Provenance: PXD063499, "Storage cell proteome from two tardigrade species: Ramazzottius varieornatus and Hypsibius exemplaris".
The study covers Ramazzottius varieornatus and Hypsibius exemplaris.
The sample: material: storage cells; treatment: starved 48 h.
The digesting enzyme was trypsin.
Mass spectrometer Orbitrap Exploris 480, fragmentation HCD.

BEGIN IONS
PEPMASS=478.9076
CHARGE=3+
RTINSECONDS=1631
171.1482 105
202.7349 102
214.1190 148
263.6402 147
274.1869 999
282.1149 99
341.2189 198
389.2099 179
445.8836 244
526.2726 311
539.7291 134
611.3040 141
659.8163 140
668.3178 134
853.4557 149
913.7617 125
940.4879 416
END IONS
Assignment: VNSGHSDLVHDVR (0.99)
Modified residues: none
Chemical formula: C59H95N21O21
Calculated monoisotopic mass: 1433.7011 Da
Precursor error: -0.1 ppm
Matched intensity: 80%
Bond coverage: 7 of 12
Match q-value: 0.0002
Organism: Ramazzottius varieornatus
Observed mass: 1433.701 Da
Ions assigned:
b2: 214.1190
y4 2+: 263.6402
y2: 274.1869
y3: 389.2099
y12 3+: 445.8836
y4: 526.2726
y11 2+: 611.3040
y12-NH3 2+: 659.8163
y12 2+: 668.3178
y7: 853.4557
y8: 940.4879